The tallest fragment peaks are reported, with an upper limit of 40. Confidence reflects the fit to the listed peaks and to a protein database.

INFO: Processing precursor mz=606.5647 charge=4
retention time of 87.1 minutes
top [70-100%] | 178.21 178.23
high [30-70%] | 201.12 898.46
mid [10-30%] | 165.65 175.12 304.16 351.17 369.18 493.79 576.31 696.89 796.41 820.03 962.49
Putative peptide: EVSALEC(cam)EIQLLK(gg)NLQHER (confidence 0.90)
PTMs: carbamidomethylation on C7 and a diglycine remnant of ubiquitin on K13; Chemical formula: C102H171N31O35S; Calculated mass: 2422.2275 Da; Precursor error: +0.9 ppm; Intensity explained: 40%; Bond coverage: 6 of 18; Species: Homo sapiens; Observed mass: 2422.230 Da
Peak identities: y1 175.12; a2 201.12; y2 304.16; b4-H2O 369.18; y8^2 576.31; y10^2 696.89; y6 796.41; y14^2 962.49

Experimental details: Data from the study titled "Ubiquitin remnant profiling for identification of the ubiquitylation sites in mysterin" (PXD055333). Sample source (organism): Homo sapiens. The sample was digested using trypsin. Instrument and fragmentation method: Orbitrap Fusion Lumos, HCD.